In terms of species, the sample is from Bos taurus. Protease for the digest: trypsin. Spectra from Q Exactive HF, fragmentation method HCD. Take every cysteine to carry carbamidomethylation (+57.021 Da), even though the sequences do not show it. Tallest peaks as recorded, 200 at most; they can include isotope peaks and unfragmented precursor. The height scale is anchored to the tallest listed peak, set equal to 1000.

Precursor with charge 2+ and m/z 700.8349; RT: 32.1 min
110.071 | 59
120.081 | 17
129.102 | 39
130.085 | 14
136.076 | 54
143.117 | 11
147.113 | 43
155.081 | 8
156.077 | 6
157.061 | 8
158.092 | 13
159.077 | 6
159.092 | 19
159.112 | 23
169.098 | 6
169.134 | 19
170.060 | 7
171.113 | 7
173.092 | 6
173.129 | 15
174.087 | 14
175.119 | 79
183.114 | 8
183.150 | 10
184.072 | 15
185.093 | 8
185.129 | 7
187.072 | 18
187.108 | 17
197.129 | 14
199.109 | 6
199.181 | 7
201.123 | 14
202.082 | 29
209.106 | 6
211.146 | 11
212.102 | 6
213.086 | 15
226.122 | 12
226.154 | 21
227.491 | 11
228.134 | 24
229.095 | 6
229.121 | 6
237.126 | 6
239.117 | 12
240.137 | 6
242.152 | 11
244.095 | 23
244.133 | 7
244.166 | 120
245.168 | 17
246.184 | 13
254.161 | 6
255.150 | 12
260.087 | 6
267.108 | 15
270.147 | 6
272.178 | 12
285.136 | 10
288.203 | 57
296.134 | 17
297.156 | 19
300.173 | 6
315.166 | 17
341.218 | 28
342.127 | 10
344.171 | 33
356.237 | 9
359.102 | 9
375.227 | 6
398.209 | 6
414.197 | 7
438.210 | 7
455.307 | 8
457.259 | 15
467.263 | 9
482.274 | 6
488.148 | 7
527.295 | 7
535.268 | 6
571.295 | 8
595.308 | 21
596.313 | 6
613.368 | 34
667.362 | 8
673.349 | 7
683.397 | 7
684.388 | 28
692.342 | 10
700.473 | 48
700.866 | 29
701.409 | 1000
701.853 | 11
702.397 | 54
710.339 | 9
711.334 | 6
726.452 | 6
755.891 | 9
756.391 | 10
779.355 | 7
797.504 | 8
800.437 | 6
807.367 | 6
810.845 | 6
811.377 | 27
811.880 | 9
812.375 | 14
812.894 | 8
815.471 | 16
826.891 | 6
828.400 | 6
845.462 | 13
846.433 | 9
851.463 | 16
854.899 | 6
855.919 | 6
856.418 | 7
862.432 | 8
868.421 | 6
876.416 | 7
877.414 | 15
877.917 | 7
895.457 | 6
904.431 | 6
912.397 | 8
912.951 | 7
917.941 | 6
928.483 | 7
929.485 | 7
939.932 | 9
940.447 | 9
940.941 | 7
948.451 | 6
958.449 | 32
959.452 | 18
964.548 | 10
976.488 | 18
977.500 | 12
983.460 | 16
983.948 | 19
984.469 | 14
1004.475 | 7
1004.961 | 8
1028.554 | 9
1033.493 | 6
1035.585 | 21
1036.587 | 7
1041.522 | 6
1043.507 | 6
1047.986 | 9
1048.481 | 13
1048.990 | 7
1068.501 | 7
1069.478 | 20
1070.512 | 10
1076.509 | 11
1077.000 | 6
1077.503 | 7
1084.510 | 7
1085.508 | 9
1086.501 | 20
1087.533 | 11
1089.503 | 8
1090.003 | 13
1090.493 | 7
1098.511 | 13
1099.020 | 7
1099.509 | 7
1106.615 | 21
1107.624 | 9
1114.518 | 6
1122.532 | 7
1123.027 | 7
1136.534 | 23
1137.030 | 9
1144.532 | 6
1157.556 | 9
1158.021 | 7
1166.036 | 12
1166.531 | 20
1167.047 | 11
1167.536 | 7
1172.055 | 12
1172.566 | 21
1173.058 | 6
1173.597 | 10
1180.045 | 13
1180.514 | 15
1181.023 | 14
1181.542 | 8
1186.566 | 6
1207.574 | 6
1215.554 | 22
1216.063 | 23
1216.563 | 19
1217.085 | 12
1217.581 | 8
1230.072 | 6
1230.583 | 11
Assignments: 147.113 y1; 246.184 y2; 375.227 y3; 595.308 y5; 710.339 y6; 811.377 y7; 958.449 y8; 1086.501 y9; 202.082 b2; 315.166 b3; 129.102 y1-H2O; 130.085 y1-NH3; 940.447 y8-H2O; 1068.501 y9-H2O; 1069.478 y9-NH3; 184.072 b2-H2O; 297.156 b3-H2O; 174.087 a2; 120.081 Imm-F; 136.076 Imm-Y; 596.313 y5 13C; 812.375 y7 13C; 959.452 y8 13C
Hits: {"NSIQFTDGYEVK": 0.99}
Calculated mass: 1399.6620 Da; Precursor mass error: -4.8 ppm; Matched intensity: 13%; Bonds covered: 9 of 11; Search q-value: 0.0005; Residues whose order the peaks leave open: N1-S2, G8-Y9